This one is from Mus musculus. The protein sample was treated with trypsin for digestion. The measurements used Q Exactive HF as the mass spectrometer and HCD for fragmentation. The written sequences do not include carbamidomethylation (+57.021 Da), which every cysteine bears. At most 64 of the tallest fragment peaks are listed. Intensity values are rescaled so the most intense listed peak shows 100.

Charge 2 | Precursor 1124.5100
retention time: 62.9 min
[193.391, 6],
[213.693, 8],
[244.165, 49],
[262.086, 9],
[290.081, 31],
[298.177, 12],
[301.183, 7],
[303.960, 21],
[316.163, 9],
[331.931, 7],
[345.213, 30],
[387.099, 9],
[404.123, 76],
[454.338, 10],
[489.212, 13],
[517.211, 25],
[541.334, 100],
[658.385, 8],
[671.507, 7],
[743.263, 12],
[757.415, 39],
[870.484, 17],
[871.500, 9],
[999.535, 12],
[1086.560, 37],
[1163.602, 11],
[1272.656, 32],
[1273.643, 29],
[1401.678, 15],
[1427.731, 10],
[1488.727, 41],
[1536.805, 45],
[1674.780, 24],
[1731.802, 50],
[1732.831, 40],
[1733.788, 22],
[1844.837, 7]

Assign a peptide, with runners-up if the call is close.
CENLGGESEWSEISEPVTPK (prob. 99%)

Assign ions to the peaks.
| m/z | ion |
|---|---|
| 541.334 | y5 |
| 404.123 | b3 |
| 1731.802 | y16 |
| 244.165 | y2 |
| 1488.727 | y13 |
| 757.415 | y7 |
| 1086.560 | y10 |
| 1272.656 | y11 |
| 290.081 | b2 |
| 345.213 | y3 |
| 517.211 | b4 |
| 1674.780 | y15 |
| 870.484 | y8 |
| 1401.678 | y12 |
| 489.212 | a4 |
| 298.177 | internal-PVT |
| 999.535 | y9 |
| 743.263 | b7-NH3 |
| 262.086 | a2 |
| 387.099 | b3-NH3 |